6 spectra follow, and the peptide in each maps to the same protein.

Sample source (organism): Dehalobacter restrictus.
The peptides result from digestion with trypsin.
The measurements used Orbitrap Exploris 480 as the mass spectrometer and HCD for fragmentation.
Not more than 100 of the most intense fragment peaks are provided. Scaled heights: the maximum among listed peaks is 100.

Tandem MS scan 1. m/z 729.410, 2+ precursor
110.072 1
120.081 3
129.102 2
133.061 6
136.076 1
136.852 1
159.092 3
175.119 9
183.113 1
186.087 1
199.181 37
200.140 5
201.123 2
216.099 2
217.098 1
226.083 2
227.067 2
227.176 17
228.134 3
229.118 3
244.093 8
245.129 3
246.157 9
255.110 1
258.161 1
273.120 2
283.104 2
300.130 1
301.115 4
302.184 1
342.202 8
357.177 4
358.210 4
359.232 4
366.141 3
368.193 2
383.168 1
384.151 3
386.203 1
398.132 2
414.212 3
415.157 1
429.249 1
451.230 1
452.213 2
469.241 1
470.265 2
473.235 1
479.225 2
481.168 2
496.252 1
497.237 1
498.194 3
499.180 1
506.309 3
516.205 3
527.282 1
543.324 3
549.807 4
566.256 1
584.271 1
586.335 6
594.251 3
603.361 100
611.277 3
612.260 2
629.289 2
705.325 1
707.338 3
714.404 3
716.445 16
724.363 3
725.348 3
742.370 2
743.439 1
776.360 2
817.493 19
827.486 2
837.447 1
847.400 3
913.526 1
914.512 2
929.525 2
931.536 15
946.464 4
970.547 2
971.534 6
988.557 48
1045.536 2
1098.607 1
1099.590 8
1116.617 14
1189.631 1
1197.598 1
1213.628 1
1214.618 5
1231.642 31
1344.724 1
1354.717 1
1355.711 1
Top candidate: LLDQGNTIPFIAR, 0.99
Fragment assignments:
| m/z | ion |
|---|---|
| 120.081 | imm. F |
| 175.119 | y1 |
| 186.087 | internal-QG |
| 199.181 | a2 |
| 201.123 | internal-LD-CO |
| 216.099 | internal-NT |
| 227.176 | b2 |
| 229.118 | internal-LD |
| 244.093 | internal-DQ |
| 245.129 | internal-PF |
| 246.157 | y2 |
| 255.110 | internal-GNT-H2O |
| 273.120 | internal-GNT |
| 300.130 | internal-QGN |
| 301.115 | internal-DQG |
| 342.202 | b3 |
| 357.177 | internal-LDQ |
| 358.210 | internal-IPF |
| 386.203 | internal-GNTI |
| 415.157 | internal-DQGN |
| 429.249 | internal-PFIA |
| 470.265 | b4 |
| 506.309 | y4 |
| 527.282 | b5 |
| 549.807 | y10-H2O^2 |
| 586.335 | y5-NH3 |
| 603.361 | y5 |
| 716.445 | y6 |
| 724.363 | b7-H2O |
| 725.348 | b7-NH3 |
| 742.370 | b7 |
| 817.493 | y7 |
| 837.447 | b8-H2O |
| 913.526 | y8-H2O |
| 914.512 | y8-NH3 |
| 931.536 | y8 |
| 970.547 | y9-H2O |
| 971.534 | y9-NH3 |
| 988.557 | y9 |
| 1098.607 | y10-H2O |
| 1116.617 | y10 |
| 1213.628 | y11-H2O |
| 1214.618 | y11-NH3 |
| 1231.642 | y11 |
| 1344.724 | y12 |

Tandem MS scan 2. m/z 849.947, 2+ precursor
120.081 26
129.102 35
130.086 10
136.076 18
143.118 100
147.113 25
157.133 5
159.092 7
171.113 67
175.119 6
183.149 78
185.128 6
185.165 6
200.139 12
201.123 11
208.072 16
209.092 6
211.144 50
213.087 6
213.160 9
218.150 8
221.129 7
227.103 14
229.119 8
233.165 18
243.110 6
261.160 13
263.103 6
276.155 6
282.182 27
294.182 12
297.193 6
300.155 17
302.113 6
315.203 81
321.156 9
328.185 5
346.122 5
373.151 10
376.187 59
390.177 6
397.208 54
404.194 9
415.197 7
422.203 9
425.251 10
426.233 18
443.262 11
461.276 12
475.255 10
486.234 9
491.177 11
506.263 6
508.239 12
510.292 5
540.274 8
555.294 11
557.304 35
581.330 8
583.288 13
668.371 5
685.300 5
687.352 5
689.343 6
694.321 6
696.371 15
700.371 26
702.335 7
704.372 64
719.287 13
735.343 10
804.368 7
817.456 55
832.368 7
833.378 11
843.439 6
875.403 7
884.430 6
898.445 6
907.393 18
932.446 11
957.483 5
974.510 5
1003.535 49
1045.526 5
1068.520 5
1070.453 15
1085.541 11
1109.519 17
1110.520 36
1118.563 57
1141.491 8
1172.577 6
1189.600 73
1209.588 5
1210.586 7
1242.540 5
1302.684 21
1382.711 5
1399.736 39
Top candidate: GLEPLADWLFNQPAK, 0.99
Fragment assignments:
| m/z | ion |
|---|---|
| 120.081 | imm. F |
| 129.102 | y1-H2O |
| 130.086 | y1-NH3 |
| 143.118 | a2 |
| 147.113 | y1 |
| 157.133 | internal-LA-CO |
| 159.092 | imm. W |
| 171.113 | b2 |
| 183.149 | internal-PL-CO |
| 185.128 | internal-LA |
| 200.139 | y2-H2O |
| 201.123 | y2-NH3 |
| 209.092 | internal-EP-H2O |
| 211.144 | internal-PL |
| 218.150 | y2 |
| 227.103 | internal-EP |
| 233.165 | internal-LF-CO |
| 243.110 | internal-NQ |
| 261.160 | internal-LF |
| 282.182 | internal-PLA |
| 297.193 | y3-H2O |
| 300.155 | b3 |
| 302.113 | internal-DW |
| 315.203 | y3 |
| 373.151 | internal-ADW |
| 390.177 | internal-FNQ |
| 397.208 | b4 |
| 415.197 | internal-DWL |
| 425.251 | y4-H2O |
| 426.233 | y4-NH3 |
| 443.262 | y4 |
| 486.234 | internal-LADW |
| 510.292 | b5 |
| 540.274 | y5-NH3 |
| 557.304 | y5 |
| 581.330 | b6 |
| 583.288 | internal-PLADW |
| 687.352 | y6-NH3 |
| 696.371 | internal-PLADWL |
| 700.371 | y12^2 |
| 704.372 | y6 |
| 817.456 | y7 |
| 1003.535 | y8 |
| 1118.563 | y9 |
| 1172.577 | y10-NH3 |
| 1189.600 | y10 |
| 1302.684 | y11 |
| 1382.711 | y12-NH3 |
| 1399.736 | y12 |

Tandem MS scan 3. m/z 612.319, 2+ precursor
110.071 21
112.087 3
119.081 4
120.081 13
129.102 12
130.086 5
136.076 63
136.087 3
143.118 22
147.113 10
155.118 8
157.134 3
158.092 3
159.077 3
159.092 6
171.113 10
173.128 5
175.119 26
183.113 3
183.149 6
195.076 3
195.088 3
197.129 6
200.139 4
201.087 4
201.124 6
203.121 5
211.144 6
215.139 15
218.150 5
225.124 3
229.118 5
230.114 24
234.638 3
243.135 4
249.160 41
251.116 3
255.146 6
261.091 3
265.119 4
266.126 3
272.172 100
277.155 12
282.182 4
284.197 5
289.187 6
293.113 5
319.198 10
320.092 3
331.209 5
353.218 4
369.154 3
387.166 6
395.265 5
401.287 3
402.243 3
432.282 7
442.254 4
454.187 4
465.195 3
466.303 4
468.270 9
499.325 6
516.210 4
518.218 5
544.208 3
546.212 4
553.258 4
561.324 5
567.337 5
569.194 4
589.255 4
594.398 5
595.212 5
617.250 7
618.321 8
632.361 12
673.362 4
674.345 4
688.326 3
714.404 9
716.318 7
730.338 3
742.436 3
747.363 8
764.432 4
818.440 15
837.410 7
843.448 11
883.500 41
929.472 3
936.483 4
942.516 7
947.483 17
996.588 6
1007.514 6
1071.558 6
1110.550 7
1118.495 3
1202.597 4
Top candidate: IYEWAEITAK, 0.99
Fragment assignments:
| m/z | ion |
|---|---|
| 129.102 | y1-H2O |
| 130.086 | y1-NH3 |
| 136.076 | imm. Y |
| 147.113 | y1 |
| 159.092 | imm. W |
| 200.139 | y2-H2O |
| 201.124 | y2-NH3 |
| 218.150 | y2 |
| 249.160 | a2 |
| 277.155 | b2 |
| 319.198 | y3 |
| 369.154 | internal-EWA-H2O |
| 387.166 | internal-EWA |
| 432.282 | y4 |
| 516.210 | internal-EWAE |
| 561.324 | y5 |
| 632.361 | y6 |
| 818.440 | y7 |
| 929.472 | y8-H2O |
| 947.483 | y8 |
| 1110.550 | y9 |

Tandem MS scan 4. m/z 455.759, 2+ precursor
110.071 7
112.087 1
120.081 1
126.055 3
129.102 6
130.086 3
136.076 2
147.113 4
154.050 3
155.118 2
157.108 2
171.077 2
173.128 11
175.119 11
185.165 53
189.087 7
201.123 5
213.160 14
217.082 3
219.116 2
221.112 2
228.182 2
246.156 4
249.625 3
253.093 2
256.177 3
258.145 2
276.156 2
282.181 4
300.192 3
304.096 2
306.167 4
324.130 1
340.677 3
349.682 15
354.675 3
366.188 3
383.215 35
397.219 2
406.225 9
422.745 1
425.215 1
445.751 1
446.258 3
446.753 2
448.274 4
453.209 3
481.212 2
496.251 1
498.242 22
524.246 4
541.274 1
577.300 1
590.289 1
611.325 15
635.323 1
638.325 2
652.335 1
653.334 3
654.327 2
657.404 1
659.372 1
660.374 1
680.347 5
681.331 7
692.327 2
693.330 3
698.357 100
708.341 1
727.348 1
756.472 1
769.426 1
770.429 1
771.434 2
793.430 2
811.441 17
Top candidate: VLSIDHAR, 0.99
Fragment assignments:
| m/z | ion |
|---|---|
| 110.071 | imm. H |
| 112.087 | imm. R-NH3 |
| 157.108 | y1-H2O |
| 173.128 | internal-LS-CO |
| 175.119 | y1 |
| 185.165 | a2 |
| 201.123 | internal-LS |
| 213.160 | b2 |
| 246.156 | y2 |
| 249.625 | y4^2 |
| 253.093 | internal-DH |
| 282.181 | b3-H2O |
| 300.192 | b3 |
| 306.167 | y5^2 |
| 324.130 | internal-DHA |
| 340.677 | y6-H2O^2 |
| 349.682 | y6^2 |
| 366.188 | y3-NH3 |
| 383.215 | y3 |
| 397.219 | y7-H2O^2 |
| 406.225 | y7^2 |
| 446.753 | parent-H2O^2 |
| 453.209 | internal-SIDH |
| 481.212 | y4-NH3 |
| 498.242 | y4 |
| 611.325 | y5 |
| 680.347 | y6-H2O |
| 681.331 | y6-NH3 |
| 698.357 | y6 |
| 793.430 | y7-H2O |
| 811.441 | y7 |

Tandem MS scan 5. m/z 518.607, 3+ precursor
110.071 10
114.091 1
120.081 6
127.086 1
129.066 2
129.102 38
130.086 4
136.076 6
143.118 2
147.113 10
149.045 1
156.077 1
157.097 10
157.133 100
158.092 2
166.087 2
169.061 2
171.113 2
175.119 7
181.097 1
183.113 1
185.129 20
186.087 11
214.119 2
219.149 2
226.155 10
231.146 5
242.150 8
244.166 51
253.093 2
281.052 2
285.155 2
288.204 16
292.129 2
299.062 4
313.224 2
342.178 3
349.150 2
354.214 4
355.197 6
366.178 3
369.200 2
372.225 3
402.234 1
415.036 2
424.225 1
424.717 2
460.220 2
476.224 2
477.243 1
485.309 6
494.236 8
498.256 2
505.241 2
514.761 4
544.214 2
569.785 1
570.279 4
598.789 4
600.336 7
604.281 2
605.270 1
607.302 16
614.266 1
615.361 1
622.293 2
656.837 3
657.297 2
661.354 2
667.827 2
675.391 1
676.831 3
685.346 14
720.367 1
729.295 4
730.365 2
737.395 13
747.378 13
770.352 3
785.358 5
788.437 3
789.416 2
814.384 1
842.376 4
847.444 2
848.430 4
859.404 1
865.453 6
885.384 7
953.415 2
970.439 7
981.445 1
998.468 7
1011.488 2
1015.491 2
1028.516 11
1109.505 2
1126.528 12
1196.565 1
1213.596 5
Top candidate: AIGVGQYQHDIQPK, 0.99
Fragment assignments:
| m/z | ion |
|---|---|
| 110.071 | imm. H |
| 129.102 | y1-H2O |
| 130.086 | y1-NH3 |
| 136.076 | imm. Y |
| 143.118 | internal-IG-CO |
| 147.113 | y1 |
| 157.097 | internal-GV |
| 157.133 | a2 |
| 158.092 | internal-GQ-CO |
| 171.113 | internal-IG |
| 185.129 | b2 |
| 186.087 | internal-GQ |
| 214.119 | internal-GVG |
| 226.155 | y2-H2O |
| 242.150 | b3 |
| 244.166 | y2 |
| 253.093 | internal-HD |
| 285.155 | internal-VGQ |
| 292.129 | internal-QY |
| 342.178 | internal-GVGQ |
| 349.150 | internal-GQY |
| 354.214 | y3-H2O |
| 355.197 | y3-NH3 |
| 366.178 | internal-HDI |
| 369.200 | y6^2 |
| 372.225 | y3 |
| 424.225 | y7-H2O^2 |
| 424.717 | y7-NH3^2 |
| 485.309 | y4 |
| 494.236 | internal-QHDI |
| 514.761 | y8^2 |
| 544.214 | internal-YQHD |
| 569.785 | y9-H2O^2 |
| 570.279 | y9-NH3^2 |
| 598.789 | y10-NH3^2 |
| 600.336 | y5 |
| 607.302 | y10^2 |
| 656.837 | y11^2 |
| 676.831 | y12-NH3^2 |
| 685.346 | y12^2 |
| 720.367 | y6-NH3 |
| 737.395 | y6 |
| 847.444 | y7-H2O |
| 848.430 | y7-NH3 |
| 865.453 | y7 |
| 1011.488 | y8-NH3 |
| 1028.516 | y8 |
| 1196.565 | y10-NH3 |
| 1213.596 | y10 |

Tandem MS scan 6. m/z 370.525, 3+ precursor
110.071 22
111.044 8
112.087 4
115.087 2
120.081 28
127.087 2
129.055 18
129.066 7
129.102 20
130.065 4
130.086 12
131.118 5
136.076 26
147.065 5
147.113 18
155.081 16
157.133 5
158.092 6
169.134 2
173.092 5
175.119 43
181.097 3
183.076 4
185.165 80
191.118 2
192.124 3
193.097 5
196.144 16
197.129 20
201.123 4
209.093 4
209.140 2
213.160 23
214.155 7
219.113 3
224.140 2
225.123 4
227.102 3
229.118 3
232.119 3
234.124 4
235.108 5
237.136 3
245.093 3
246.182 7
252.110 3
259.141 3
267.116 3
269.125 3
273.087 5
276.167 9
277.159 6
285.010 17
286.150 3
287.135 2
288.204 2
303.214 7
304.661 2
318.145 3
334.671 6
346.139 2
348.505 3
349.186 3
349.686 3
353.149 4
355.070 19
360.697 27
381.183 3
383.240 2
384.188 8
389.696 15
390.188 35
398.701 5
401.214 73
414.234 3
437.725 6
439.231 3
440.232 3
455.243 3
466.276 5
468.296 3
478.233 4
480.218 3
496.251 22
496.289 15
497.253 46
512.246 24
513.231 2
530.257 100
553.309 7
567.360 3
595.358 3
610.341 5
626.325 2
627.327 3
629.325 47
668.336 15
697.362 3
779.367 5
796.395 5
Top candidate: EALQDSYKR, 0.99
Fragment assignments:
| m/z | ion |
|---|---|
| 112.087 | imm. R-NH3 |
| 136.076 | imm. Y |
| 158.092 | y1-NH3 |
| 173.092 | a2 |
| 175.119 | y1 |
| 183.076 | b2-H2O |
| 277.159 | y4^2 |
| 303.214 | y2 |
| 334.671 | y5^2 |
| 389.696 | y6-H2O^2 |
| 390.188 | y6-NH3^2 |
| 398.701 | y6^2 |
| 455.243 | y7^2 |
| 466.276 | y3 |
| 553.309 | y4 |
| 668.336 | y5 |
| 779.367 | y6-NH3 |
| 796.395 | y6 |

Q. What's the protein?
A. S1 RNA-binding domain-containing protein (GQ588_12010, A0A857DJ43).

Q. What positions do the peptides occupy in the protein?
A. LLDQGNTIPFIAR (24-36), GLEPLADWLFNQPAK (119-133), IYEWAEITAK (182-191), EALQDSYKR (261-269), AIGVGQYQHDIQPK (449-462), VLSIDHAR (695-702).

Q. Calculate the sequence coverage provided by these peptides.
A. Covered: 69 of 712 residues = 10%.